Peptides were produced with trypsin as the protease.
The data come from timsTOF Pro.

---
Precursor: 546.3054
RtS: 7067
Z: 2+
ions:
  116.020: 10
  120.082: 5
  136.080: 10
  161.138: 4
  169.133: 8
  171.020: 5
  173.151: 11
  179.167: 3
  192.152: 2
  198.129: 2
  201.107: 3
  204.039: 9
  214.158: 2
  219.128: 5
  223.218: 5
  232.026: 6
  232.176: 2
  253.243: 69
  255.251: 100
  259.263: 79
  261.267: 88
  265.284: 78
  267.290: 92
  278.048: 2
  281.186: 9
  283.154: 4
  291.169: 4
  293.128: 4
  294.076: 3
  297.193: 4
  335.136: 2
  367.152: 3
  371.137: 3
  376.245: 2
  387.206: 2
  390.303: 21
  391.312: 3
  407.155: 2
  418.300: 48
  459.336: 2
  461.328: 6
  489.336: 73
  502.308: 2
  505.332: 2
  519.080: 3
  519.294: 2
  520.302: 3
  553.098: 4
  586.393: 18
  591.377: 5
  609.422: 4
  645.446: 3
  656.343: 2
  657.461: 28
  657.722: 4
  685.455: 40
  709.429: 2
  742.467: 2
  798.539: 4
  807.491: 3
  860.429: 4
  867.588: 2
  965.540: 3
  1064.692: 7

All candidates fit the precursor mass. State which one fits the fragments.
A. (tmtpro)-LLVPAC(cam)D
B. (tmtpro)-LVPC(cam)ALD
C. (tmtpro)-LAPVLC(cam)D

C. How many b and y ions match? 3 for A, 1 for B and 7 for C.

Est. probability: 0.95
Peak identities:
489.336  b2
418.300  b1
685.455  b4
657.461  a4
390.303  a1
586.393  b3
798.539  b5
294.076  y2
407.155  y3